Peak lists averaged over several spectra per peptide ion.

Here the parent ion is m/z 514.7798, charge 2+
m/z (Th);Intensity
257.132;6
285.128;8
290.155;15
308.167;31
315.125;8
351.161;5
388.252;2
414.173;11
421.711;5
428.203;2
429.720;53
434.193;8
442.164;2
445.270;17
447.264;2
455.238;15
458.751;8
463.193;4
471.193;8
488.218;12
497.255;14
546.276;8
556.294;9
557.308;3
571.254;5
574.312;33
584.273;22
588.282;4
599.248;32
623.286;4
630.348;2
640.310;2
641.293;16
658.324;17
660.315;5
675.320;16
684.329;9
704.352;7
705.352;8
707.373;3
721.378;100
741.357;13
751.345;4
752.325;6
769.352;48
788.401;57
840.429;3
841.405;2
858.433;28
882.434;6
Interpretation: GLHFEGQLK
Confidence: almost certain
Other candidates: -
Modified residues: none | Calculated monoisotopic mass: 1027.5451 Da | Bond coverage: 7 of 8 | Order not fixed by the main ion series: G1-L2
Labelled peaks: {"internal-HF-CO": 257.132, "internal-HF": 285.128, "b3-H2O": 290.155, "b3": 308.167, "internal-EGQ": 315.125, "y3": 388.252, "internal-HFE": 414.173, "internal-EGQL": 428.203, "y7^2+": 429.720, "y4": 445.270, "b4": 455.238, "internal-HFEG": 471.193, "y5-H2O": 556.294, "y5": 574.312, "b5": 584.273, "b6-H2O": 623.286, "b6": 641.293, "y6-NH3": 704.352, "y6": 721.378, "a7": 741.357, "b7-H2O": 751.345, "b7-NH3": 752.325, "b7": 769.352, "y7-H2O": 840.429, "y7-NH3": 841.405, "y7": 858.433, "b8": 882.434}

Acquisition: Organism: Zea mays. Fragmentation technique: CID.